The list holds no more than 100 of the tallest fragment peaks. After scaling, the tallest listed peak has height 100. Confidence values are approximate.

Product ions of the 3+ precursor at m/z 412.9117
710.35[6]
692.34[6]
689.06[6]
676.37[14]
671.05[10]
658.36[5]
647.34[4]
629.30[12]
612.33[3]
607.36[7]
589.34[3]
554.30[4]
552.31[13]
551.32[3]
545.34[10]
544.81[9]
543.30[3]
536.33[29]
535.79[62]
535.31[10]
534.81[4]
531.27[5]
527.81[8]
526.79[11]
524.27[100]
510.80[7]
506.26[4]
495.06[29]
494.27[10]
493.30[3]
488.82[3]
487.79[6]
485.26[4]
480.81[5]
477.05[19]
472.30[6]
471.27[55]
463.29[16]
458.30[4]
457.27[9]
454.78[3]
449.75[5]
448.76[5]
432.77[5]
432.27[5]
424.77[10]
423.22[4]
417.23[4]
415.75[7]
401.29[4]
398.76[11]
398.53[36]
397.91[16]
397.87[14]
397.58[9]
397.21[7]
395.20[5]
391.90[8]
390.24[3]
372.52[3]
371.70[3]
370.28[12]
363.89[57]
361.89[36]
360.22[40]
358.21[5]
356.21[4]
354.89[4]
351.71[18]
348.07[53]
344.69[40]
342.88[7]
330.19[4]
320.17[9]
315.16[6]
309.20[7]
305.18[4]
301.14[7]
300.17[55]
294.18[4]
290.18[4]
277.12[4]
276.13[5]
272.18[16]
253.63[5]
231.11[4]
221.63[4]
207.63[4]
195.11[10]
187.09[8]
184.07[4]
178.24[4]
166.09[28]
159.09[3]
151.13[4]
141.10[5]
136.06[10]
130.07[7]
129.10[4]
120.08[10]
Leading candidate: RREIFKLQF
Assignment confidence: high
Precursor mass error: -0.5 ppm
Protein: ATPase family gene 2 protein homolog A (AFG2A, Q8NB90)
Species: Homo sapiens
Measured neutral mass: 1235.713 Da
Identified fragments: 120.08 is Imm-F; 166.09 is y1; 221.63 is b3++; 276.13 is y2-H2O; 277.12 is y2-NH3; 351.71 is b5++; 415.75 is b6++; 463.29 is b7-H2O++; 472.30 is b7++; 527.81 is b8-NH3++; 536.33 is b8++

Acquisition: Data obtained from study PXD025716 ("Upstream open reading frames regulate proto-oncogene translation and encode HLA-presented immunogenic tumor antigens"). In terms of species, the sample is from Homo sapiens. HLA class I immunoaffinity purification with pan-HLA antibody W6/32 from CD34-enriched progenitor cells; peptides separated on 25 cm PepMap nano-LC column, 90 min gradient, Orbitrap Fusion Lumos, data-dependent top-speed CID, m/z 400–650. Recorded for this sample: material: CD34-enriched hematopoietic progenitor cells from mobilized blood; clinical group: benign (no hematological malignancy); extract: HLA class I peptides (W6/32 immunoaffinity); method: nano-LC-MS/MS, Orbitrap Fusion Lumos, CID, positive. Prep note: protease digestion skipped. Tandem mass spectra were obtained by CID.